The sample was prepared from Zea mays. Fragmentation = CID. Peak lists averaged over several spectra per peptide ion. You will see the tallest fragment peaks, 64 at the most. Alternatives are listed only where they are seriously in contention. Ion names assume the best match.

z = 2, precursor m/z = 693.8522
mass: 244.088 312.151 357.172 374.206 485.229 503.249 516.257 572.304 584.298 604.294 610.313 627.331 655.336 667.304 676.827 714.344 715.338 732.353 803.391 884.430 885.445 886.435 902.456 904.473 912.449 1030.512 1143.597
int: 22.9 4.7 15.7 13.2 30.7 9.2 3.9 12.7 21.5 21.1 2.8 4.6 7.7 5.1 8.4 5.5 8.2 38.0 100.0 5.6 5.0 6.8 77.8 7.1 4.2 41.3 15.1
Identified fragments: 244.09 (b_2), 357.17 (b_3), 374.21 (y_3), 485.23 (b_4), 503.25 (y_4), 572.30 (y_10++), 584.30 (b_5), 604.29 (y_5), 627.33 (y_11-H2O++), 655.34 (b_6), 714.34 (y_6-H2O), 732.35 (y_6), 803.39 (y_7), 884.43 (b_8), 885.45 (b_8 isotope), 902.46 (y_8), 1030.51 (y_9), 1143.60 (y_10)
Candidate sequences:
1. DQLQVAQTEAQR: 0.99
Modifications: none
Molecular formula: C56H95N19O22
Calculated mass: 1385.6899 Da
Share of listed intensity explained: 90%
Bond coverage: 8 of 11